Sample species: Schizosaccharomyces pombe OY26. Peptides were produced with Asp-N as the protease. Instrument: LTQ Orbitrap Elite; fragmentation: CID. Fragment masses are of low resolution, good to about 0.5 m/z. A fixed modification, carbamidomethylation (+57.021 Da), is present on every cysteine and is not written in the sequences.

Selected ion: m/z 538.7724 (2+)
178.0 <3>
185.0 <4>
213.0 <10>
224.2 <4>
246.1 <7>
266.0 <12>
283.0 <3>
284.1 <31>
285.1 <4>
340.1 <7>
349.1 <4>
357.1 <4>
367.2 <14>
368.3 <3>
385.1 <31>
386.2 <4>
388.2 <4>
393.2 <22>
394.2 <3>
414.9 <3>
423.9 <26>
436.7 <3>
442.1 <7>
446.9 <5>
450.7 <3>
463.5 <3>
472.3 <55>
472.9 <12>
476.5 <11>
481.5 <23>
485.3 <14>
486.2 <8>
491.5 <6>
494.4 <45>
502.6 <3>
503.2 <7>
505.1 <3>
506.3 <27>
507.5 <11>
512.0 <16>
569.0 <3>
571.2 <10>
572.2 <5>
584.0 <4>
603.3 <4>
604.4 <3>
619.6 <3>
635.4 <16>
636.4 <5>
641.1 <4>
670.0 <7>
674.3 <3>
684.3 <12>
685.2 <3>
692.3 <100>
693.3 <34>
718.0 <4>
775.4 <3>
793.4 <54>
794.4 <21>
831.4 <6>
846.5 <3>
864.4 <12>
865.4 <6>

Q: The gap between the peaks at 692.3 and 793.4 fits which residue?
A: The step is 101.1; threonine (T) has residue mass 101.0 and matches it.

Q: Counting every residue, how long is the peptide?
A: 10 residues.

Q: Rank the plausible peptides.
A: DPATGEIFRA
Probability correct: 99%
Other contenders: none close

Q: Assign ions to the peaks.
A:
a2	185.0
b2	213.0
y2	246.1
b3-H2O	266.0
b3	284.1
a4	357.1
b4-H2O	367.2
b4-H2O M+1	368.3
b4	385.1
b4 M+1	386.2
y3	393.2
y3 M+1	394.2
y8-H2O^2	423.9
b5	442.1
y9-H2O^2	472.3
y9^2	481.5
b9^2	494.4
y4	506.3
y4 M+1	507.5
b6	571.2
b6 M+1	572.2
y5	635.4
y5 M+1	636.4
y6-H2O	674.3
b7	684.3
b7 M+1	685.2
y6	692.3
y6 M+1	693.3
y7-H2O	775.4
y7	793.4
y7 M+1	794.4
b8	831.4
y8-H2O	846.5
y8	864.4
y8 M+1	865.4

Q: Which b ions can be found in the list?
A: b2, b3, b4, b5, b6, b7, b8 and b9.

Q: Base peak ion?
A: That's y6 at m/z 692.3, in other words the last 6 residues (GEIFRA), charge 1+.

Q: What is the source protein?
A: Putative glycine--tRNA ligase (grs1, Q10179), residues 96 to 105.

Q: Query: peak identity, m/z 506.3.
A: That's y4 at m/z 506.3, in other words the last 4 residues (IFRA), charge 1+.